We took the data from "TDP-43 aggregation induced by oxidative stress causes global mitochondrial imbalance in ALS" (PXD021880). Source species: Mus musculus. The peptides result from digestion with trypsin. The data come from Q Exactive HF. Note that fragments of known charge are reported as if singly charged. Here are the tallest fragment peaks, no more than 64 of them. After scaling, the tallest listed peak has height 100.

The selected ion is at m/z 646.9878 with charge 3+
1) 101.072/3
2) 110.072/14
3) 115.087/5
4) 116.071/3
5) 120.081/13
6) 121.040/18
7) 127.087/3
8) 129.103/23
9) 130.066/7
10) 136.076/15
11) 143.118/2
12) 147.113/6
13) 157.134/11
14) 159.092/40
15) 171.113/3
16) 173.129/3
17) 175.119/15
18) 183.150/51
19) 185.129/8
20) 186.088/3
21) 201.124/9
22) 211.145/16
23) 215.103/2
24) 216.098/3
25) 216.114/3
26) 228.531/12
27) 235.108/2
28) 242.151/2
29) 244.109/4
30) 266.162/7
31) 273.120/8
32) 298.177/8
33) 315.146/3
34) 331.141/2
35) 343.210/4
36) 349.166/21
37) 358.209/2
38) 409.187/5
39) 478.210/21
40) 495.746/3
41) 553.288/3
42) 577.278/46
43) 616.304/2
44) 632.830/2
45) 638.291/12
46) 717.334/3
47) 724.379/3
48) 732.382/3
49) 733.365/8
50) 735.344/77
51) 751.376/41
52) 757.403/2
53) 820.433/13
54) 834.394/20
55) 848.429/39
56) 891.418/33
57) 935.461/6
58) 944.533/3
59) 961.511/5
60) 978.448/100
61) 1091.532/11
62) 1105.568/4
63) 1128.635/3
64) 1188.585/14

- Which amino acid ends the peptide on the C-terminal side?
  R, that is, arginine.

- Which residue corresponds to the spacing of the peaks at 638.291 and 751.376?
  Delta = 113.085; match: leucine or isoleucine (L/I) (residue mass 113.084).

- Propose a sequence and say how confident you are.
    HKQEDIPISGWAVEC(pam)R | 90%

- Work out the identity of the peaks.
  101.072 is imm Q, 110.072 is imm H, 143.118 is internal-AV-CO, 159.092 is imm W, 171.113 is internal-AV, 173.129 is internal-IS-CO, 175.119 is y1, 183.150 is internal-IP-CO, 201.124 is internal-IS, 211.145 is internal-IP, 216.114 is internal-GW-CO, 244.109 is internal-GW, 266.162 is b2, 298.177 is internal-PIS, 315.146 is internal-GWA, 331.141 is internal-SGW, 349.166 is y2, 409.187 is y6-NH3^2+, 478.210 is y3, 553.288 is b10^2+, 577.278 is y4, 638.291 is b5, 733.365 is b6-H2O, 751.376 is b6, 820.433 is a7, 834.394 is y6, 848.429 is b7, 891.418 is y7, 961.511 is b8, 978.448 is y8, 1091.532 is y9, 1105.568 is b10, 1188.585 is y10

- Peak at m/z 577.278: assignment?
  The peak at m/z 577.278 is the ion y4, which here means the last 4 residues (VECR), charge 1+.